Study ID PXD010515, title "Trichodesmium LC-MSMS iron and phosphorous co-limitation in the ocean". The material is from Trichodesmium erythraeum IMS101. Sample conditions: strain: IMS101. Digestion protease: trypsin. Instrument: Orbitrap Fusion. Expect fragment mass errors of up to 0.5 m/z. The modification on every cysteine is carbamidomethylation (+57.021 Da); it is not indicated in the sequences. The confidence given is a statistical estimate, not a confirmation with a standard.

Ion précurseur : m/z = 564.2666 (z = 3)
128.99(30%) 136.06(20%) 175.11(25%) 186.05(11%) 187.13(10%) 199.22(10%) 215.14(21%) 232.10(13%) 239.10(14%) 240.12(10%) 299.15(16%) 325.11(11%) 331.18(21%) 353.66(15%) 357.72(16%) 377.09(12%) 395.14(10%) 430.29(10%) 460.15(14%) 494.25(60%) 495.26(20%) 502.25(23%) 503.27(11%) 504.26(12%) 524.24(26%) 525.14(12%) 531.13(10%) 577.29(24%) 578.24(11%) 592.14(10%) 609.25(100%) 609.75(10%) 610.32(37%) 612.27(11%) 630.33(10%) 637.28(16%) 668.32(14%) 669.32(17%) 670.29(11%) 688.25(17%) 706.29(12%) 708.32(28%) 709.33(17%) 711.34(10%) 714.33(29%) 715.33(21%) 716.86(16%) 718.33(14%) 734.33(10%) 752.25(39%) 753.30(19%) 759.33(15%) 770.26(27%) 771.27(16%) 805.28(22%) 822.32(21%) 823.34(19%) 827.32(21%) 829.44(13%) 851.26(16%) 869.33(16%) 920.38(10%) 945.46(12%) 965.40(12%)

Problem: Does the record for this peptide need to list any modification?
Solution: Yes, it is modified: oxidation on M5.

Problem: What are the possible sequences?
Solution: EGAHM[Oxidation]LDVNVDYVGR (0.99)

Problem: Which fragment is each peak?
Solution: {"immonium Y": 136.06, "y1": 175.11, "y2": 232.10, "y3": 331.18, "b4": 395.14, "y4": 494.25, "y4 M+1": 495.26, "y5": 609.25, "b6-H2O": 637.28, "y6": 708.32, "b14++": 759.33, "b7": 770.26, "b7 M+1": 771.27, "y7": 822.32, "b8": 869.33, "b9-H2O": 965.40}

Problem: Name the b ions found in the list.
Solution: b4, b7, b8 and b14.

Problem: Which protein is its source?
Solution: Methionine synthase (Tery_2492, Q111X5), residues 399 to 413.

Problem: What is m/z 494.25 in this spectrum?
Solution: m/z 494.25 is due to y4, that is, the last 4 residues (YVGR), charge 1+.